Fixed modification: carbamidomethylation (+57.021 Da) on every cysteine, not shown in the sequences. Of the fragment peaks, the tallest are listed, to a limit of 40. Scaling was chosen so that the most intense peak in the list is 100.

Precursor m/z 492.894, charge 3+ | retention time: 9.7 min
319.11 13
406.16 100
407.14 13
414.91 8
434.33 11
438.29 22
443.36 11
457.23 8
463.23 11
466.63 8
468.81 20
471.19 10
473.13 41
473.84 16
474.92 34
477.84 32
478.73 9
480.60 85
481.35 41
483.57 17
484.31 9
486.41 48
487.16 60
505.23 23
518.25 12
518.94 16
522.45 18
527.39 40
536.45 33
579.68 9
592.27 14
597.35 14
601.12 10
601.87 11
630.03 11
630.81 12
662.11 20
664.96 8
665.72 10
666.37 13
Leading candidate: GPEARDGDSSVSSGR (near certain, 99%)
Elemental formula: C56H93N21O26
Calculated mass: 1475.6601 Da
Bonds covered: 5 of 14
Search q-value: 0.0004
Measured neutral mass: 1475.660 Da
Termini: one end was not made by the enzyme
Stretches of unproven order: G1-E3, A4-S9, S13-R15
Peak assignments: y3 at 319.11; y4 at 406.16; y5 at 505.23; y6 at 592.27; y12²⁺ at 597.35; b9²⁺ at 443.36; b11²⁺ at 536.45; b12²⁺ at 579.68; y4 iso1 at 407.14

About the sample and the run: Recorded for this sample: run type: standard; material: synthetic tryptic peptide pool. Spectra were recorded on Orbitrap Fusion ETD using CID fragmentation. Expect fragment mass errors of up to 0.5 m/z. The sample consists of synthetic peptides.